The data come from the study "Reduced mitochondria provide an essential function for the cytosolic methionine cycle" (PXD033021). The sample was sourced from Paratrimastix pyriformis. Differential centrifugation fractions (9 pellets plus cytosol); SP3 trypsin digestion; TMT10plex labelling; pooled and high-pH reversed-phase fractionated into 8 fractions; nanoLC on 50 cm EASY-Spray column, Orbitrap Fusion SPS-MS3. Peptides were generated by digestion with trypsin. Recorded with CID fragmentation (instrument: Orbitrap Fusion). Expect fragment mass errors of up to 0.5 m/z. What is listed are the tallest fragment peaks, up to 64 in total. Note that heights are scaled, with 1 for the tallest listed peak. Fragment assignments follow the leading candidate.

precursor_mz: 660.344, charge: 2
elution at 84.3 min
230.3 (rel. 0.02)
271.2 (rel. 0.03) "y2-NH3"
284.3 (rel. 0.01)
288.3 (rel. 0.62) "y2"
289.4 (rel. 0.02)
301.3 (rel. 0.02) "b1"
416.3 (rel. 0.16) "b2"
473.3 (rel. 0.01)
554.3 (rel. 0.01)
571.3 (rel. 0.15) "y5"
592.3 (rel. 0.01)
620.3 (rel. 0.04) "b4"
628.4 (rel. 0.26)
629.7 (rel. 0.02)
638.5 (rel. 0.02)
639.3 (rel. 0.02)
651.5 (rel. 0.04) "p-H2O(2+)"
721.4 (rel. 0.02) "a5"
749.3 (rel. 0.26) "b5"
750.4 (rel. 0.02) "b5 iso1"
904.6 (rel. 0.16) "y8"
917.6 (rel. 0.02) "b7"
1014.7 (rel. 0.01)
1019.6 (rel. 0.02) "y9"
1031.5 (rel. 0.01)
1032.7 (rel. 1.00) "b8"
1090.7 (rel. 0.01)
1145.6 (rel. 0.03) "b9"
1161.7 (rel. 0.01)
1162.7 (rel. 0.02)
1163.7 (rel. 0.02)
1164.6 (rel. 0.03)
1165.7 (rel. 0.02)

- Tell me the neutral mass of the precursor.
  Taking the proton mass 1.00728 off the m/z and then multiplying by 2 gives 1318.673 Da.

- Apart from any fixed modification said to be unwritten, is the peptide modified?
  Yes, it carries a TMT 6/10/11-plex tag on the N-terminus.

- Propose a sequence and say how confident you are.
  [+229.1629]-ADGFEPADLR
Reliability: 99%
Not ruled out: n/a

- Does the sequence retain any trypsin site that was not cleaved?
  The peptide contains none.

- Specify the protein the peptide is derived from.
  Glycyl-tRNA synthetase 1 (PAPYR_6673, A0ABQ8UH56), residues 159 to 168.

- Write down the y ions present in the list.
  y2, y5, y8 and y9.

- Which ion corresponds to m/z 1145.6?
  m/z: 1145.6 | Ion: b9 | Description: the first 9 residues (ADGFEPADL), charge 1+